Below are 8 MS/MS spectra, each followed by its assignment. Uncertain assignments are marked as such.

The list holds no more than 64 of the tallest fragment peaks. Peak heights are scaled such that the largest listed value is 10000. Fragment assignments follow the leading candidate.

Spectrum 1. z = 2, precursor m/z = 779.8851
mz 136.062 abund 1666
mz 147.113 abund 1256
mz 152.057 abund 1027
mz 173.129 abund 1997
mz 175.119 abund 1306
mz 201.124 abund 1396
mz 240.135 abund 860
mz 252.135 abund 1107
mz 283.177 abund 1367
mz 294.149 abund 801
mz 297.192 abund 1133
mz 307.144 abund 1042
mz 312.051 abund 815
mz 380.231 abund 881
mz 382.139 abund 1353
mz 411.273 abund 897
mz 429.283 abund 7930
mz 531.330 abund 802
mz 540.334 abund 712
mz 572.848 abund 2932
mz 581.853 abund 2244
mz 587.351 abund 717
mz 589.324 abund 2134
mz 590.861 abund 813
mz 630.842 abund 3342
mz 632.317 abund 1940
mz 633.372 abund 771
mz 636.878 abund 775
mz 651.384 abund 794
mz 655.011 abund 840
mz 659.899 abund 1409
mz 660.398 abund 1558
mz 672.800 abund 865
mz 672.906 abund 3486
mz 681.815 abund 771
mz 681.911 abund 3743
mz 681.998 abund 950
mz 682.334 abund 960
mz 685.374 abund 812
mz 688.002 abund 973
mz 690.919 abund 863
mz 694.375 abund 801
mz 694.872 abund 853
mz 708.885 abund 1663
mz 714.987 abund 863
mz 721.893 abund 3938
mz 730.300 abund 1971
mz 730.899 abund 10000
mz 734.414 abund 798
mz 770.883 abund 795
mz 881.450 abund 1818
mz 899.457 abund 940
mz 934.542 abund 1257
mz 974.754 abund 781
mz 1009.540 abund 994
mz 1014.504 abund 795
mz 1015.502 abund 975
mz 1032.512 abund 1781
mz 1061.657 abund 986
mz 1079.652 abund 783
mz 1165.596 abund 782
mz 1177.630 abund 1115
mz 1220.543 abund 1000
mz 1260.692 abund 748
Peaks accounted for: {"y1+ +K": 147.11, "y4+ +PGK": 429.28, "y8+": 881.45, "y9+ +K": 1009.54, "y11+ +PA": 1177.63, "y11++": 589.32, "b2+ +TV": 201.12, "b3+ +T(ph)": 382.14, "y4-H2O+": 411.27, "y11-H3PO4+": 1079.65, "y11-H3PO4++": 540.33, "y12-H3PO4++": 630.84, "b7-H3PO4+": 651.38, "b10-H3PO4+": 1032.51, "a2+": 173.13, "parent-H3PO4++": 730.90, "parent-H2O++": 770.88, "int. PGK": 283.18, "int. PAK": 297.19}
Candidates:
- TVT(ph)PAKAVTT(ph)PGKK 85%
- TVT(ph)PAKAVT(ph)TPGKK 15%

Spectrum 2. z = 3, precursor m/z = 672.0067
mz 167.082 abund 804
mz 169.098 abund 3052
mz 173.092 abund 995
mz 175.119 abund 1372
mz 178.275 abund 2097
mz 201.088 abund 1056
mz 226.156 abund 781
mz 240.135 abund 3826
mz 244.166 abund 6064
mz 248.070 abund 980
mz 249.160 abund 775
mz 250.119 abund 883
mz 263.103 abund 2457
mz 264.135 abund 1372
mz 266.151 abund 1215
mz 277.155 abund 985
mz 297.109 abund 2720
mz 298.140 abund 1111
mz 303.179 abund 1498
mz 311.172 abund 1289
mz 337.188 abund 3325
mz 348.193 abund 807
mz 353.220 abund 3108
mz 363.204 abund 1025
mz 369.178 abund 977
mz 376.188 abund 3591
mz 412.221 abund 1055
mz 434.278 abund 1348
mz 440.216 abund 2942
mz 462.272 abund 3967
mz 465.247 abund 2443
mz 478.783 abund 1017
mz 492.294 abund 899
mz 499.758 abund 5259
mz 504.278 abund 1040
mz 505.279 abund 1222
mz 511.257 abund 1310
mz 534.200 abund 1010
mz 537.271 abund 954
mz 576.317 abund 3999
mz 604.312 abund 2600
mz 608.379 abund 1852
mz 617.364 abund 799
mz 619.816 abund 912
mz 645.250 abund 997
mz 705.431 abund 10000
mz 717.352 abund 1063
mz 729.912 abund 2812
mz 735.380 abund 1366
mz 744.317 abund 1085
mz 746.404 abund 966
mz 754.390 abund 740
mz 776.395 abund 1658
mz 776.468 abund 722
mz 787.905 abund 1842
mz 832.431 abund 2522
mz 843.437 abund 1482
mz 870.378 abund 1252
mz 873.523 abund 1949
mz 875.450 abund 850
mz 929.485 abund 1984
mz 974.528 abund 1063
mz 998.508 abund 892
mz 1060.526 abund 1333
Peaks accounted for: {"y2+ +PK": 244.17, "y6+": 608.38, "y7+ +P": 705.43, "y7++": 353.22, "y8+ +A": 776.47, "y9+ +P": 873.52, "y12++ +PST(ph)": 619.82, "y16++": 787.91, "b2+ +AE": 201.09, "b3+ +P": 298.14, "b4+ +A": 369.18, "b5+ +A": 440.22, "b6+ +P": 537.27, "b9+ +PAA": 776.40, "y2-H2O+": 226.16, "y10-H3PO4++": 478.78, "a2+": 173.09, "a5+": 412.22, "int. PAA": 240.14, "int. APP": 266.15, "int. PAAP": 337.19, "int. PAPP": 363.20, "int. PPPAV": 462.27, "int. PAAPPA": 505.28, "int. PST(ph)PA": 534.20}
Candidates:
- AEPAAPPAAPST(ph)PAPPPAVPK 80%
- AEPAAPPAAPS(ph)TPAPPPAVPK 15%

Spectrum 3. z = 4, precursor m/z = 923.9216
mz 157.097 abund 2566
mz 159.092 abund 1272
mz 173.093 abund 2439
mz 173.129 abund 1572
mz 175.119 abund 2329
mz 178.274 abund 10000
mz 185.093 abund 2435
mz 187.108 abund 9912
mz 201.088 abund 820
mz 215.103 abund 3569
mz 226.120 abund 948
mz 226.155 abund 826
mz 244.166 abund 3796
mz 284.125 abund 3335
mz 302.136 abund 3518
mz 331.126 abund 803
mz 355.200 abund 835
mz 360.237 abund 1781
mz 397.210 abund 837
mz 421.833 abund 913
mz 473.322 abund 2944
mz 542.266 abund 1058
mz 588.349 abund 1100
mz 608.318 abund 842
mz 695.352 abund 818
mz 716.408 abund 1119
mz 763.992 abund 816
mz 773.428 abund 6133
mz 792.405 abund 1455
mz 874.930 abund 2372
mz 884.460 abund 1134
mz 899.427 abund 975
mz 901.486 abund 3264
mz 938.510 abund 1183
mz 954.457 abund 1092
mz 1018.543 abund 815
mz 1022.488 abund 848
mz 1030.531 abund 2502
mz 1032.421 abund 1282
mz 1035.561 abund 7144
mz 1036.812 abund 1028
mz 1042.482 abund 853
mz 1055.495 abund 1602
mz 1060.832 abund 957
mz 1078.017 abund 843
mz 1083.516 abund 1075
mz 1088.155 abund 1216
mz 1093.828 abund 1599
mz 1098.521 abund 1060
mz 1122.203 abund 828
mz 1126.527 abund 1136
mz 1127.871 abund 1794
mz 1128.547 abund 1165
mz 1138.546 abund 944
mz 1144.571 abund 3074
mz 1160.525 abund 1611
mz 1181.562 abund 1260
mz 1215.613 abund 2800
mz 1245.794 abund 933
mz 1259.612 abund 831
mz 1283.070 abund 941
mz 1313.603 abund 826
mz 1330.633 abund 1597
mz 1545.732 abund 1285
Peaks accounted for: {"y1+ +R": 175.12, "y3+ +GK": 360.24, "y4+ +L": 473.32, "y5+ +D": 588.35, "y6+ +Q": 716.41, "y7+ +G": 773.43, "y8+ +Q": 901.49, "y9+ +E": 1030.53, "y10+ +N": 1144.57, "y11+ +A": 1215.61, "y12+ +D": 1330.63, "y14+ +SQ": 1545.73, "y18++": 954.46, "b2+ +DV": 215.10, "b3+ +S": 302.14, "y8-NH3+": 884.46, "y12-NH3+": 1313.60, "b3-H2O+": 284.13, "b4-H2O+": 397.21, "a2+": 187.11, "parent-H3PO4++++": 899.43, "int. SQD": 331.13, "imm W": 159.09}
Candidates:
- DVSLGDWEFGKRDS(ph)LGAYASQDANEQGQDLGKR 80%
- DVS(ph)LGDWEFGKRDSLGAYASQDANEQGQDLGKR 5%
- something unlisted 15%

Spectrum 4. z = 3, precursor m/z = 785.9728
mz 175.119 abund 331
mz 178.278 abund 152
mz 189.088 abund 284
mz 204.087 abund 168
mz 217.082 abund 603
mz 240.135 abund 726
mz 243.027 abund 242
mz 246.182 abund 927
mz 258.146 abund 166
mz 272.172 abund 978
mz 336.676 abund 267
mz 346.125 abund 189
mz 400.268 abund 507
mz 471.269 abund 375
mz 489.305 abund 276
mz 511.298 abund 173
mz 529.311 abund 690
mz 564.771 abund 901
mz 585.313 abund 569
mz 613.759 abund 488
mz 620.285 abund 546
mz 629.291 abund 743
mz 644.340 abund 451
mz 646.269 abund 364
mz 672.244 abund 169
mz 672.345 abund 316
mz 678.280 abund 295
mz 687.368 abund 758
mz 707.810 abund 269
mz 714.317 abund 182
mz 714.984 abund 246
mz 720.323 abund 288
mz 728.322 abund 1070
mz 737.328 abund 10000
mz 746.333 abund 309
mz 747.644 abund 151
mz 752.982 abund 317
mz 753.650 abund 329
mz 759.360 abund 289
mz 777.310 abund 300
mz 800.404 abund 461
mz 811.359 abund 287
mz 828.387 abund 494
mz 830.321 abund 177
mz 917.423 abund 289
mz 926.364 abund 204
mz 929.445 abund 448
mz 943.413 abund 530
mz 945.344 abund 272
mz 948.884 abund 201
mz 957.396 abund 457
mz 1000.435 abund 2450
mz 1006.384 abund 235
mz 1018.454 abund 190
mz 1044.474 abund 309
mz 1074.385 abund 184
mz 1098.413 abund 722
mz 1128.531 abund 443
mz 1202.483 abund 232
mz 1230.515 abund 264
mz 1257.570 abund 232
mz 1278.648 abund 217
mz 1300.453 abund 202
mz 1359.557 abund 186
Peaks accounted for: -
Candidates: no peptide assigned

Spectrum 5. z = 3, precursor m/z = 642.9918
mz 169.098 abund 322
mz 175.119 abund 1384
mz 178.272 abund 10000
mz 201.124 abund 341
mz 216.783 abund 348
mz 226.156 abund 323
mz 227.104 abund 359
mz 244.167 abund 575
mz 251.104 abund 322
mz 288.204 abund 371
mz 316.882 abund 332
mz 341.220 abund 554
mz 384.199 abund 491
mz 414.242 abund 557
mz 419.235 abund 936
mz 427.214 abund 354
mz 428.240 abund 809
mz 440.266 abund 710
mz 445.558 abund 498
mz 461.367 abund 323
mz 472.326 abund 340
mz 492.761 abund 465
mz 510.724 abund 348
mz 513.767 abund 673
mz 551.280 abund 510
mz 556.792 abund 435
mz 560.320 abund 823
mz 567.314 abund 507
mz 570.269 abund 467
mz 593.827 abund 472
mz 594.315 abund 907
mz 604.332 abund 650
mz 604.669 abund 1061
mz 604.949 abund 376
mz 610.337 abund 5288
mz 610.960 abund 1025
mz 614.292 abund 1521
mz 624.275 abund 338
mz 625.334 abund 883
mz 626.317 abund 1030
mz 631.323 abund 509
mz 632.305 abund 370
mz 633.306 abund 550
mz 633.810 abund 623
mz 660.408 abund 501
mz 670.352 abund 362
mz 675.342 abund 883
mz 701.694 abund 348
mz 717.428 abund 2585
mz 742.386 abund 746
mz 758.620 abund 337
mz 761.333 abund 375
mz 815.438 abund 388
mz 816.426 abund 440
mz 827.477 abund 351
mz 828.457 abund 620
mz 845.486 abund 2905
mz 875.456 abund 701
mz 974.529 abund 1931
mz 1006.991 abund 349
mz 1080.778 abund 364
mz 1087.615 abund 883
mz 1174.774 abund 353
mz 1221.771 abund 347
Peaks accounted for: {"y1+ +R": 175.12, "y2+ +I": 288.20, "y4+ +AL": 472.33, "y6+ +TS": 660.41, "y7+ +G": 717.43, "y8+ +Q": 845.49, "y9+ +E": 974.53, "y10+ +L": 1087.62, "y8-H2O+": 827.48, "y8-NH3+": 828.46, "y8-H2O++": 414.24, "b4-H3PO4+": 384.20, "b6-H3PO4+": 614.29, "b7-H3PO4+": 742.39, "b8-H3PO4++": 428.24, "b9-H3PO4++": 492.76, "b10-H3PO4++": 556.79, "parent-H3PO4+++": 610.34}
Candidates:
- RSAS(ph)TEKLEQGTSALIR 55%
- RS(ph)ASTEKLEQGTSALIR 35%
- RSAST(ph)EKLEQGTSALIR 10%

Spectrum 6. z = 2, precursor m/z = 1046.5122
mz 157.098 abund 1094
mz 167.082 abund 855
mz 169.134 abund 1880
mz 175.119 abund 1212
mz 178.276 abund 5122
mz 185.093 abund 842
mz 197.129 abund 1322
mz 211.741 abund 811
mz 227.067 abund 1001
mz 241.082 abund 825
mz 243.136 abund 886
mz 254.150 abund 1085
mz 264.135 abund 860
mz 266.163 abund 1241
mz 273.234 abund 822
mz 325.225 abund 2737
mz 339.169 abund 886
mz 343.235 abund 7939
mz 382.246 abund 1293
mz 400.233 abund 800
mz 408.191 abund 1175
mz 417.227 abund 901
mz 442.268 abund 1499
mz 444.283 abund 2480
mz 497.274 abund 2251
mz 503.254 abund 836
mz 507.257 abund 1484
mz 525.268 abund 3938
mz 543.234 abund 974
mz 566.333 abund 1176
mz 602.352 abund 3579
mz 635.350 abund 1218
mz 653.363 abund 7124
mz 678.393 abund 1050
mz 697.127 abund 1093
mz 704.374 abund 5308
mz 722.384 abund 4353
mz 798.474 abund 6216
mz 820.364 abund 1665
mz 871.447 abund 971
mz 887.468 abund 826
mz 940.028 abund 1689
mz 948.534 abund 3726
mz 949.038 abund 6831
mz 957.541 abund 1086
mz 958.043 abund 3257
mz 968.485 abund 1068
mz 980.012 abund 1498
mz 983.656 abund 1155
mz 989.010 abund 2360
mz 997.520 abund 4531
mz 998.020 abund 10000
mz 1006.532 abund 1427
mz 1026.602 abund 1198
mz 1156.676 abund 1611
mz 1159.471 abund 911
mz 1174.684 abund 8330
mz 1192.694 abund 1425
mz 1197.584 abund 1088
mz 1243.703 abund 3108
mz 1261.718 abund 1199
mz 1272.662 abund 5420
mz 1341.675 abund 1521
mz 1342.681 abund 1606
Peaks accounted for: -
Candidates: unassigned

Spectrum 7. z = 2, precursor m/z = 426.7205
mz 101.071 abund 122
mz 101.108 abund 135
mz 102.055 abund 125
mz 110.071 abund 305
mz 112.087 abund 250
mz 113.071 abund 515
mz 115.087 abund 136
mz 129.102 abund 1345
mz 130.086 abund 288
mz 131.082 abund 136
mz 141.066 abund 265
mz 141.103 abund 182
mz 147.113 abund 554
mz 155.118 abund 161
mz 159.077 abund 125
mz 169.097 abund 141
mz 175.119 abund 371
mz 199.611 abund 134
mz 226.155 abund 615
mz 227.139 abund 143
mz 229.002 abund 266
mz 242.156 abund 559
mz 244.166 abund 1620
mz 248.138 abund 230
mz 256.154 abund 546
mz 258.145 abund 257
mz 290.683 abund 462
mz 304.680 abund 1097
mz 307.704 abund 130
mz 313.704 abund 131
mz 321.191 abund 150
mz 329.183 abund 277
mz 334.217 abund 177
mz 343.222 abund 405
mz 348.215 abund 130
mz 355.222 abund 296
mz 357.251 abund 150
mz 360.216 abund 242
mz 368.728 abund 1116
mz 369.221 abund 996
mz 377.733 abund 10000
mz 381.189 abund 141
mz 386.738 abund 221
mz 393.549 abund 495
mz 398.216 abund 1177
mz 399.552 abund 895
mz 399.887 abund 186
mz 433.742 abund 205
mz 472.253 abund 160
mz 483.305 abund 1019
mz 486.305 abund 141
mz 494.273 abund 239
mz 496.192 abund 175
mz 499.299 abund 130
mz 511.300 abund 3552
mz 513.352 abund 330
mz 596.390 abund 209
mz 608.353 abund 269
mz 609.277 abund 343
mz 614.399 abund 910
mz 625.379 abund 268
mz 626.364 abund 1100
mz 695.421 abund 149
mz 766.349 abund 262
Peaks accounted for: {"y1+ +K": 147.11, "y2+ +P": 244.17, "b5+": 609.28, "y1-H2O+": 129.10, "y1-NH3+": 130.09, "y2-H2O+": 226.16, "y2-NH3+": 227.14, "y6-H3PO4+": 626.36, "b5-H3PO4+": 511.30, "b5-H3PO4++": 256.15, "b6-H3PO4+": 608.35, "b6-H3PO4++": 304.68, "a1+": 101.11, "parent-H3PO4++": 377.73}
Candidates:
- KNKAS(ph)PK 99%

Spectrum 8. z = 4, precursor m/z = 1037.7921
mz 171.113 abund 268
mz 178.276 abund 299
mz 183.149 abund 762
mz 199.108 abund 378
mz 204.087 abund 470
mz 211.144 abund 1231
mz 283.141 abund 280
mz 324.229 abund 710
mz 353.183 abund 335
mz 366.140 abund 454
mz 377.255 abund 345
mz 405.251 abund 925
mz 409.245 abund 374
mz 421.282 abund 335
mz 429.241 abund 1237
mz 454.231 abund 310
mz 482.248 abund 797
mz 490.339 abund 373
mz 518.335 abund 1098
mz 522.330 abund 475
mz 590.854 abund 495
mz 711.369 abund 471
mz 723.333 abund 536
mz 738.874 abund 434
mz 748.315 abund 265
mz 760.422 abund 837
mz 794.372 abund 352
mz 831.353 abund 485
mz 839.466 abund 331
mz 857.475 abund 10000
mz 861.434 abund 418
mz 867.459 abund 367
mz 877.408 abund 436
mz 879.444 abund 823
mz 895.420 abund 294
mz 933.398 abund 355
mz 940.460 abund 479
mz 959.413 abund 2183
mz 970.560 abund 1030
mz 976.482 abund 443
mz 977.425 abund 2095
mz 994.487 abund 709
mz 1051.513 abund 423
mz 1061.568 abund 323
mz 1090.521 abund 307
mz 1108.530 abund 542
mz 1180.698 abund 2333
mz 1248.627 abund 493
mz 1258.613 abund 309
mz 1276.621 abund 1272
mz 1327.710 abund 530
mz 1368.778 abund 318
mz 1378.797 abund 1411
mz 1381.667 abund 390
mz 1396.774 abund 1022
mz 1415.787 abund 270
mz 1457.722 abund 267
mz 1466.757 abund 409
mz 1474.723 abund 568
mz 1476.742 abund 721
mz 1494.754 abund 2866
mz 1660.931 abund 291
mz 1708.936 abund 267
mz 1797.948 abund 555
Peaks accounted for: -
Candidates: unknown

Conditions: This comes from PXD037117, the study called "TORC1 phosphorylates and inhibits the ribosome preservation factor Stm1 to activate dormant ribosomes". Species in the dataset: Saccharomyces cerevisiae and Homo sapiens. Instrument: Orbitrap Fusion Lumos.